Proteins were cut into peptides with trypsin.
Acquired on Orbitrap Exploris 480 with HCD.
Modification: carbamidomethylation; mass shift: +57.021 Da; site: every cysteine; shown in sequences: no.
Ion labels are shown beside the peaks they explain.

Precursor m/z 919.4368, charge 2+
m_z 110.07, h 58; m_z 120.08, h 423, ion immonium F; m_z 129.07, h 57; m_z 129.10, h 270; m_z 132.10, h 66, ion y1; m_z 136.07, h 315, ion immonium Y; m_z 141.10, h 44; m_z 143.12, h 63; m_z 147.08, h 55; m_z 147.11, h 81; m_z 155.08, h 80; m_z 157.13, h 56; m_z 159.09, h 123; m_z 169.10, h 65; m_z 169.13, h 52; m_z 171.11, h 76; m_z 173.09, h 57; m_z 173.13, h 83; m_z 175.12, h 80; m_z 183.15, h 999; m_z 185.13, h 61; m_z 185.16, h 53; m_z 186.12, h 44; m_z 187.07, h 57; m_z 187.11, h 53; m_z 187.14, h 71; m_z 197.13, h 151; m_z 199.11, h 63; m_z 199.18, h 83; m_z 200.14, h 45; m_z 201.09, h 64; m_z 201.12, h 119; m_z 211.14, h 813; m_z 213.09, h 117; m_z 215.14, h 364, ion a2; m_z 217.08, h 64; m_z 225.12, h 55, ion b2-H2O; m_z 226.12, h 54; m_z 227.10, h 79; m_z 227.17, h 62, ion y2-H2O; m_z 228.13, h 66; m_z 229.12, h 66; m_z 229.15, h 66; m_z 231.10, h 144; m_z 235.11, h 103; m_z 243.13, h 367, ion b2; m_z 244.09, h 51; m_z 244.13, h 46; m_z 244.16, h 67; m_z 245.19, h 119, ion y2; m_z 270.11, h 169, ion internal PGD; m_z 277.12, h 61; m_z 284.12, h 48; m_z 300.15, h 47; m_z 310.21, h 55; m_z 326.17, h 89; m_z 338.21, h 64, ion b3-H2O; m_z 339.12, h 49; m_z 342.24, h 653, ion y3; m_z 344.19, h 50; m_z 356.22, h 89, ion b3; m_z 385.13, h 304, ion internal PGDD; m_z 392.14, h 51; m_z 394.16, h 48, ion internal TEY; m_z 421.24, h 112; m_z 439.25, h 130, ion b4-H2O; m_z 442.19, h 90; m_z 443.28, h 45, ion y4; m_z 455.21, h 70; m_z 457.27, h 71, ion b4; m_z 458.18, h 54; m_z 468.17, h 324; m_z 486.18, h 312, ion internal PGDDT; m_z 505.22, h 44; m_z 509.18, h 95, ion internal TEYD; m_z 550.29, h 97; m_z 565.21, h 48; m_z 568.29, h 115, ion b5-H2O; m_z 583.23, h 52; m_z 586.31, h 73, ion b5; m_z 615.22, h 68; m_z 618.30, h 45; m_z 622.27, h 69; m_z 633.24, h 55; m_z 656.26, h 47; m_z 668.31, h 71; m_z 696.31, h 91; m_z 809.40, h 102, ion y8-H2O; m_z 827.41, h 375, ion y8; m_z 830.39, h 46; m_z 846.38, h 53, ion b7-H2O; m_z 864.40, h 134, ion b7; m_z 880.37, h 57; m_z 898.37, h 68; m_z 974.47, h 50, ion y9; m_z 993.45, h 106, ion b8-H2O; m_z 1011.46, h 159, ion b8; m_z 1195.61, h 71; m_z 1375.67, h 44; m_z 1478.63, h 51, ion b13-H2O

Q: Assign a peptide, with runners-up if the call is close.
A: ELLTEYDFPGDDTPII
Confidence in the match: very high

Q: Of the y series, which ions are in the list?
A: y1, y2, y3, y4, y8 and y9.

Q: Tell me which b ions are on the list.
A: b2, b3, b4, b5, b7 and b8.